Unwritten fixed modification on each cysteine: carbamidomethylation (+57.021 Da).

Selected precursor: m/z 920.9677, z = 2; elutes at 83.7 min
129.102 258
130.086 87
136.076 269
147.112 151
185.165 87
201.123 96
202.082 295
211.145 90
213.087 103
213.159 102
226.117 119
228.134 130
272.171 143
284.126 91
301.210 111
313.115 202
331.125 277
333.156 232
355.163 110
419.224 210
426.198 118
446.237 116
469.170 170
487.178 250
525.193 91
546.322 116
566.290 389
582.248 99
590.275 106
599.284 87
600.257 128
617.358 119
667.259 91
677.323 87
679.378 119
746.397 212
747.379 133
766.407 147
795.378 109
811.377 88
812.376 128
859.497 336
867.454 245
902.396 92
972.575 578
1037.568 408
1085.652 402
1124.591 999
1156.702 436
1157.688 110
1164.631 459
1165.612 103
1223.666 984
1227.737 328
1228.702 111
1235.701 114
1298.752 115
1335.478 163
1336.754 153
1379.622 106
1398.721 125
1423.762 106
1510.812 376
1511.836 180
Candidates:
1. NSESSIVSGLTSIFNASK - confident
Formula: C78H129N21O30
Precursor mass error: -0.3 ppm
Share of listed intensity explained: 49%
Protein match: DUF4923 domain-containing protein (PBR_0721, D8DW53)
Position in protein: 43-60
Precursor neutral mass: 1839.921 Da
Assignments:
129.102 258 y1-H2O
130.086 87 y1-NH3
136.076 269 ?
147.112 151 y1
185.165 87 IV-CO internal
201.123 96 SI internal
202.082 295 b2
211.145 90 ?
213.087 103 ?
213.159 102 IV internal
226.117 119 ?
228.134 130 ?
272.171 143 ?
284.126 91 ?
301.210 111 ?
313.115 202 b3-H2O
331.125 277 b3
333.156 232 FNA internal
355.163 110 ?
419.224 210 y4
426.198 118 ?
446.237 116 IFNA internal
469.170 170 ?
487.178 250 b5-H2O
525.193 91 ?
546.322 116 ?
566.290 389 y5
582.248 99 ?
590.275 106 ?
599.284 87 ?
600.257 128 b6-H2O
617.358 119 ?
667.259 91 ?
677.323 87 ?
679.378 119 y6
746.397 212 ?
747.379 133 ?
766.407 147 y7
795.378 109 ?
811.377 88 ?
812.376 128 ?
859.497 336 ?
867.454 245 y8
902.396 92 ?
972.575 578 ?
1037.568 408 y10
1085.652 402 ?
1124.591 999 y11
1156.702 436 ?
1157.688 110 ?
1164.631 459 ?
1165.612 103 ?
1223.666 984 y12
1227.737 328 ?
1228.702 111 ?
1235.701 114 ?
1298.752 115 ?
1335.478 163 ?
1336.754 153 y13
1379.622 106 ?
1398.721 125 ?
1423.762 106 y14
1510.812 376 y15
1511.836 180 ?
Probable co-eluting peptide: ESNPDAAAILLEAINTAK (2+, m/z 920.98): y5 at 546.32, y6 at 617.36, y9 at 972.58, y10 at 1085.65, y12 at 1227.74

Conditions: The sample derives from Segatella baroniae B14. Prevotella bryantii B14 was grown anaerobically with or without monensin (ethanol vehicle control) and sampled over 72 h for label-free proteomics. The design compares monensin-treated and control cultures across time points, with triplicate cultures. The peptides result from digestion with trypsin. Mass spectrometer Q Exactive HF, fragmentation HCD.